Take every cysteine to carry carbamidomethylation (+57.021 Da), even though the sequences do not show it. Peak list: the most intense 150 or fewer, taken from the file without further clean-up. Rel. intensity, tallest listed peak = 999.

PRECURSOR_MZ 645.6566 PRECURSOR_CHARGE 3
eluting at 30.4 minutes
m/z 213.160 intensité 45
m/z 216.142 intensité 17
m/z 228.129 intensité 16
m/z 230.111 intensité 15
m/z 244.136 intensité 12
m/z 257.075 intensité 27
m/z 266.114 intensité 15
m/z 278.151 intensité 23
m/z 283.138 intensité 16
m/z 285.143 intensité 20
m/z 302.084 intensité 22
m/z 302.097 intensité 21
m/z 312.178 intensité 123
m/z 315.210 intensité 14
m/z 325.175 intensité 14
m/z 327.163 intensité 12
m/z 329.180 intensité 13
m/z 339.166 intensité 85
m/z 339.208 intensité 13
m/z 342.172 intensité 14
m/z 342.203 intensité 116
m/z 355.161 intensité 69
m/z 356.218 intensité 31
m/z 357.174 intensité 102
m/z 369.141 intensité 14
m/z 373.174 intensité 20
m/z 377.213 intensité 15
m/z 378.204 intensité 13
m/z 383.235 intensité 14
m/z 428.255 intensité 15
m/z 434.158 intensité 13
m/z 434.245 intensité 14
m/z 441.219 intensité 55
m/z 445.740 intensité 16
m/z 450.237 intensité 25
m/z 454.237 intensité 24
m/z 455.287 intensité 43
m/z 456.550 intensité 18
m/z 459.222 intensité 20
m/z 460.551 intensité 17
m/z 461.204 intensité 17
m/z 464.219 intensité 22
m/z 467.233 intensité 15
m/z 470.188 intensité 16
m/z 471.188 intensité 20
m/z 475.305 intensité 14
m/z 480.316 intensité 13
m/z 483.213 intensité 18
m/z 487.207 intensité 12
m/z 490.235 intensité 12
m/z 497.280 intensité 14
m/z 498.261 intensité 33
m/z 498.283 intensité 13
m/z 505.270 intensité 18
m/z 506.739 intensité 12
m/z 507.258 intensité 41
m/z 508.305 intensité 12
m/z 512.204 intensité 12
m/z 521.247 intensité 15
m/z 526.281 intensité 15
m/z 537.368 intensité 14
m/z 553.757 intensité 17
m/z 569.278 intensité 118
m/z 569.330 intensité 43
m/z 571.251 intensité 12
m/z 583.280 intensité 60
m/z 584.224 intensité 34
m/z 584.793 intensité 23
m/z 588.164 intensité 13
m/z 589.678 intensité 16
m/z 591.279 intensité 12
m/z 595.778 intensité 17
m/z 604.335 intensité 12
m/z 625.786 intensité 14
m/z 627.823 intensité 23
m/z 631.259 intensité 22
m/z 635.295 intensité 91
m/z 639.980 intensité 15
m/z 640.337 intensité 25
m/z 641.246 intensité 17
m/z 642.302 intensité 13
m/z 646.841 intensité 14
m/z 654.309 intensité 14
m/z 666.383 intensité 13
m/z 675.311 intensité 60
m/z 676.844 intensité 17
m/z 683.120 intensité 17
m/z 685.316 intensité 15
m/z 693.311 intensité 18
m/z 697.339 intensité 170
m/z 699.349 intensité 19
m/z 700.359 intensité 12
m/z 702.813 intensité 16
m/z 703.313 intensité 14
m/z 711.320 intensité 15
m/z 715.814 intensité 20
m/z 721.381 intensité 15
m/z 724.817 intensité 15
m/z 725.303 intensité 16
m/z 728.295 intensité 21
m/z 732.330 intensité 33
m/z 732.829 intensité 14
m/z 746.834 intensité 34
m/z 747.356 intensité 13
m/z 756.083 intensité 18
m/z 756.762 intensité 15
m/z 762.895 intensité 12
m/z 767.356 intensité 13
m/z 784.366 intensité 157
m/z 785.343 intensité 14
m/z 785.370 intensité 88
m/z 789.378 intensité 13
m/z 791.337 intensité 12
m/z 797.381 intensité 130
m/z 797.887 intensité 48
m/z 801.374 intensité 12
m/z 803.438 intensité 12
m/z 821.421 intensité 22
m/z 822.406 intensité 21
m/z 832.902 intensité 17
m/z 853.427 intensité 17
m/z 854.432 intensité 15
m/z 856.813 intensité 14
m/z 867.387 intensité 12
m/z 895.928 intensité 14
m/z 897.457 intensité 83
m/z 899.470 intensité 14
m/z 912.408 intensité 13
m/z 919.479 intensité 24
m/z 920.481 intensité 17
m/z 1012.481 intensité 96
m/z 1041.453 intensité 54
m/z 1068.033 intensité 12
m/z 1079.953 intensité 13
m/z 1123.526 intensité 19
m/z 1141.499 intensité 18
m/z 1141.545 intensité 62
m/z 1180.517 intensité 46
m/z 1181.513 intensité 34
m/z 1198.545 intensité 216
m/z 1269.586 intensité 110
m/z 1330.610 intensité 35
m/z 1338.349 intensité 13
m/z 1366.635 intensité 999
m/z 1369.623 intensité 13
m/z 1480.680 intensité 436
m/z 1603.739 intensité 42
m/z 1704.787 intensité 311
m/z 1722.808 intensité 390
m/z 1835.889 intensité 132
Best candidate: VIEINPAGEDLSQQEHR, probability 0.99
Calculated mass: 1933.9494 Da
Mass error: -0.7 ppm
Intensity explained: 68%
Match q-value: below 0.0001
Protein's organism: Caulobacter vibrioides
Observed mass: 1933.948 Da
Fragment annotation: 213.160 is b2+ | 283.138 is internal NPA | 285.143 is y4++ | 302.097 is internal GED | 312.178 is y2+ | 329.180 is internal LSQ | 339.166 is internal EIN-H2O | 342.203 is b3+ | 355.161 is internal PAGE | 356.218 is internal IEI | 357.174 is internal EIN | 441.219 is y3+ | 455.287 is b4+ | 470.188 is internal PAGED | 506.739 is y8++ | 569.278 is y4+ | 569.330 is b5+ | 635.295 is y11++ | 639.980 is prec-NH3+++ | 666.383 is b6+ | 675.311 is y12-NH3++ | 697.339 is y5+ | 732.330 is y13-NH3++ | 732.829 is y13-NH3++ 13C | 784.366 is y6+ | 785.370 is y6+ 13C | 797.381 is y14++ | 797.887 is y14++ 13C | 897.457 is y7+ | 1012.481 is y8+ | 1198.545 is y10+ | 1269.586 is y11+ | 1366.635 is y12+ | 1480.680 is y13+ | 1704.787 is y15-H2O+ | 1722.808 is y15+ | 1835.889 is y16+

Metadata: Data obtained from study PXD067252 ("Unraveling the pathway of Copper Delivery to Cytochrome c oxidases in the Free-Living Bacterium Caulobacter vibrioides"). In terms of species, the sample is from Caulobacter vibrioides NA1000. The sample: strain: NA1000; material: whole cells. Digestion protease: trypsin. Mass spectrometer: timsTOF Pro.